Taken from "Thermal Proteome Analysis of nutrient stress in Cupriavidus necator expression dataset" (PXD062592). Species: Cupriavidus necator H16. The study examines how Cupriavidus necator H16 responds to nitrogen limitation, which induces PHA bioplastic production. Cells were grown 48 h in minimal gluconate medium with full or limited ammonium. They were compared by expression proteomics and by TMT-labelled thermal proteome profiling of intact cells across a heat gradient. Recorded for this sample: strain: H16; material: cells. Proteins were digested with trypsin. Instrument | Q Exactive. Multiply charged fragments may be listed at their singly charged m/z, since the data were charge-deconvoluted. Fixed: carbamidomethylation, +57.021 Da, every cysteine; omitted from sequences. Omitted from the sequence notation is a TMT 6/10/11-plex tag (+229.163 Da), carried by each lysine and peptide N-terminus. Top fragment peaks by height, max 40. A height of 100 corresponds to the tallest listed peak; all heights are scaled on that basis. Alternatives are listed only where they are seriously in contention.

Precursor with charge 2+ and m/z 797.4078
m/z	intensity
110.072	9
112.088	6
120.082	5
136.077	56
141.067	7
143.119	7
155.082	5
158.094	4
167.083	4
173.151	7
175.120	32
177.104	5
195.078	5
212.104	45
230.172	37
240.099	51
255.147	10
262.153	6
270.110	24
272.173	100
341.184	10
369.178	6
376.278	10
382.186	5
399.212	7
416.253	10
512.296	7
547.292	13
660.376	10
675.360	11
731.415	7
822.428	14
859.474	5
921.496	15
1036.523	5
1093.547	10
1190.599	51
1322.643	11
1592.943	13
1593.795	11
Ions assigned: y1 = 175.120, y2 = 272.173, b1 = 416.253, b2 = 547.292, b3 = 660.376, b4 = 731.415, b5 = 859.474, b9 = 1322.643, y1-NH3 = 158.094, y2-NH3 = 255.147, b8-NH3 = 1190.599, Imm-R-NH3 = 112.088, Imm-Y = 136.077, intact tag = 230.172
Peptide candidates:
1. WMIAQGYQDPR, probability 99%
Mods: only the fixed ones
Calculated mass: 1592.7972 Da
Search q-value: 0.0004
Source protein: Aconitate hydratase B (acnB, Q0K3Q9)
Taxon: Cupriavidus necator
Measured neutral mass: 1592.801 Da
Order not fixed by the main ion series: G6-D9